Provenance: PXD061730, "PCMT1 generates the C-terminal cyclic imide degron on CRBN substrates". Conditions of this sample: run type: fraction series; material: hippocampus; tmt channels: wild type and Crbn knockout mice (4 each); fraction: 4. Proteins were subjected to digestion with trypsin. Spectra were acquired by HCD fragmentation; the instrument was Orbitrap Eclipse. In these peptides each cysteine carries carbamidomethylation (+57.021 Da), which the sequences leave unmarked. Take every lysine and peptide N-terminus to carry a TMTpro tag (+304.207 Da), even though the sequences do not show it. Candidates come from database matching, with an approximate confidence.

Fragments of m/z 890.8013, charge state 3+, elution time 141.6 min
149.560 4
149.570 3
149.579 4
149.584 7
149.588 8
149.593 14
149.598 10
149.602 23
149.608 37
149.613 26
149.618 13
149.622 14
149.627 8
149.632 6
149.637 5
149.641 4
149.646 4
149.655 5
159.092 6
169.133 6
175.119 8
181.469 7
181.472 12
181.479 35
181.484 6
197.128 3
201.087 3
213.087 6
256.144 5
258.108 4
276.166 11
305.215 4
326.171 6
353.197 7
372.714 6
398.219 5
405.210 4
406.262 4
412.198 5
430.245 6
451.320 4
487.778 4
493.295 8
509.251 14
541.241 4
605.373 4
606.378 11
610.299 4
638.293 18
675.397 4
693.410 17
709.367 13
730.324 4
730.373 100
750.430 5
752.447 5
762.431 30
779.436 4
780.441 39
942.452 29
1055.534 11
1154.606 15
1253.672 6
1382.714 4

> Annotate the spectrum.
y1 +R = 175.119 | y2 +T = 276.166 | y3 +E = 405.210 | y6 +PVE = 730.373 | y8 +PD = 942.452 | y9 +L = 1055.534 | y10 +V = 1154.606 | y11 +V = 1253.672 | y12 +E = 1382.714 | b1 +T = 406.262 | b2 +S = 493.295 | b3 +L = 606.378 | b4 +S = 693.410 | b5 +S = 780.441 | b4-H2O = 675.397 | b5-H2O = 762.431 | a5 = 752.447 | int(PV-CO) = 169.133 | int(PV) = 197.128 | int(PD) = 213.087 | int(QE) = 258.108 | int(LPD) = 326.171 | int(PWQ) = 412.198 | int(PPWQ) = 509.251 | int(PWQE) = 541.241 | int(PPWQE) = 638.293 | imm(W) = 159.092 | cleaved tag = 305.215

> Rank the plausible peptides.
1. TSLSSPPWQEVVLPDPVEETR	0.99

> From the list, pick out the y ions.
y1, y2, y3, y6, y8, y9, y10, y11 and y12.

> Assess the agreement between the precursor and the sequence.
The deviation from the calculated m/z of 890.8030 is -2.0 ppm.